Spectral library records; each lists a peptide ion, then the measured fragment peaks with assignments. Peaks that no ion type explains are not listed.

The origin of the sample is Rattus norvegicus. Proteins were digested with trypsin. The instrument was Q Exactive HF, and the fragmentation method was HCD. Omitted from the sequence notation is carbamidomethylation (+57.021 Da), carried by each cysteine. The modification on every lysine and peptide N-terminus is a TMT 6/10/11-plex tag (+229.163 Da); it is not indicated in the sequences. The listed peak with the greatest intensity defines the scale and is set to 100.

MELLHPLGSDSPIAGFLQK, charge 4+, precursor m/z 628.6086
120.08 (100) = imm F
230.17 (41) = cleaved tag
244.16 (8) = y2-NH3^2
376.28 (61) = y1
487.31 (16) = y2-NH3
504.34 (64) = y2
617.42 (24) = y3
661.85 (15) = b10^2
696.36 (36) = b11-H2O^2
705.37 (48) = b11^2
716.43 (7) = b4
753.90 (9) = b12^2
810.45 (15) = b13^2
821.51 (10) = y5
845.95 (6) = b14^2
853.49 (17) = b5
874.46 (18) = b15^2
Estimated confidence: firm

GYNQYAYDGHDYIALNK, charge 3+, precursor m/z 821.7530
110.07 (43) = imm H
136.08 (27) = imm Y
167.09 (7) = int(GH-CO)
195.09 (5) = int(GH)
230.17 (39) = cleaved tag
253.09 (9) = int(HD)
310.12 (14) = int(DGH)
376.28 (35) = y1
450.26 (5) = b2
473.18 (5) = int(YDGH)
490.32 (47) = y2
564.30 (5) = b3
601.84 (4) = y8^2
603.40 (46) = y3
674.44 (99) = y4
692.36 (21) = b4
699.82 (12) = b10^2
700.32 (12) = b10^2 13C
748.32 (10) = b11-H2O^2
757.33 (100) = b11^2
787.53 (37) = y5
815.74 (4) = precursor-H2O^3
827.42 (4) = a5
838.86 (45) = b12^2
855.42 (17) = b5
895.40 (13) = b13^2
895.90 (17) = b13^2 13C
926.46 (26) = b6
930.92 (11) = b14^2
950.59 (29) = y6
1065.62 (28) = y7
1089.51 (12) = b7
1204.54 (28) = b8
1261.57 (26) = b9
Estimated confidence: firm

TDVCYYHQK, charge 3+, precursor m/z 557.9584
101.07 (9) = imm Q
110.07 (100) = imm H
133.04 (19) = imm C(cam)
136.08 (91) = imm Y
230.17 (58) = cleaved tag
321.20 (35) = y3^2
331.21 (5) = b1
376.28 (58) = y1
446.25 (18) = b2
486.33 (4) = y2-H2O
487.31 (15) = y2-NH3
504.34 (65) = y2
527.30 (4) = b3-H2O
545.32 (22) = b3
551.95 (8) = precursor-H2O^3
552.28 (10) = precursor-NH3^3
584.77 (5) = b7^2
613.82 (6) = y7^2
641.40 (44) = y3
648.79 (6) = b8^2
705.34 (43) = b4
804.45 (11) = y4
840.41 (10) = a5
868.41 (36) = b5
1003.47 (11) = a6
1031.48 (30) = b6
Estimated confidence: firm

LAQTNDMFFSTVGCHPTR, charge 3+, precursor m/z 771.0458
104.05 (28) = imm M
110.07 (14) = imm H
120.08 (100) = imm F
175.12 (10) = y1
230.08 (5) = int(ND)
230.17 (16) = cleaved tag
331.13 (7) = int(TND)
343.25 (10) = b1
364.17 (9) = y6^2
373.22 (28) = y3
413.70 (5) = y7^2
414.29 (12) = b2
464.23 (5) = y8^2
507.74 (6) = y9^2
510.28 (9) = y4
542.35 (20) = b3
581.28 (6) = y10^2
643.40 (12) = b4
670.31 (7) = y5
727.33 (56) = y6
757.44 (6) = b5
826.40 (22) = y7
872.47 (74) = b6
927.45 (22) = y8
1003.51 (49) = b7
1014.48 (46) = y9
1122.58 (4) = a8
1150.58 (23) = b8
1161.55 (32) = y10
1297.65 (4) = b9
1308.62 (13) = y11
Estimated confidence: firm

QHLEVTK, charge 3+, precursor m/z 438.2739
102.06 (23) = imm E
110.07 (72) = imm H
230.17 (96) = cleaved tag
248.15 (22) = b2^2
358.23 (30) = b1
369.21 (31) = b4^2
376.28 (100) = y1
477.32 (56) = y2
495.29 (65) = b2
576.39 (31) = y3
Estimated confidence: firm